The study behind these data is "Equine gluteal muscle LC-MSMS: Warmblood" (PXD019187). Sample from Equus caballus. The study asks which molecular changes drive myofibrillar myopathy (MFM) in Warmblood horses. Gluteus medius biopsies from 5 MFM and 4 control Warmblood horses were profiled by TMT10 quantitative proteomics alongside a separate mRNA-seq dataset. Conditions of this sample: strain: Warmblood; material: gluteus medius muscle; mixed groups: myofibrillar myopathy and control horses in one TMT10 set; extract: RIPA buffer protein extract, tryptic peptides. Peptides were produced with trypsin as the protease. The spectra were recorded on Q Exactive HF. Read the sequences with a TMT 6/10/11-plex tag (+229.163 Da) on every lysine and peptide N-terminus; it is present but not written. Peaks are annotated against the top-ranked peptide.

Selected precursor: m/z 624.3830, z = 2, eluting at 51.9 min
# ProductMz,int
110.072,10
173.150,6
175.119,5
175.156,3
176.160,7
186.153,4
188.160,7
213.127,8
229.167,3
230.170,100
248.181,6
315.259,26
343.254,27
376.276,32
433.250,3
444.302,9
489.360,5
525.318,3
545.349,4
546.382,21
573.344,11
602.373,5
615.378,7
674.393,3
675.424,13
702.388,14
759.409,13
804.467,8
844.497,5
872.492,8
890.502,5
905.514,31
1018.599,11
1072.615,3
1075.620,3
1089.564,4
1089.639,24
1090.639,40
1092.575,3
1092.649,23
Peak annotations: 230.170 [intact tag], 315.259 [a1], 343.254 [b1], 376.276 [y1], 444.302 [b2], 489.360 [y2], 545.349 [a3], 546.382 [y3], 573.344 [b3], 615.378 [precursor-H2O²⁺], 674.393 [a4], 675.424 [y4], 702.388 [b4], 759.409 [b5], 804.467 [y5], 844.497 [a6], 872.492 [b6], 905.514 [y6]
Call: ITEEGLK - firm, 99%
Mods: only the fixed ones; Formula: C50[13C]8H100N10[15N]2O17; Calculated mass: 1246.7538 Da; Error: -1.9 ppm; Cleavages seen: 6 of 6; Observed mass: 1246.751 Da; Order not fixed by the main ion series: none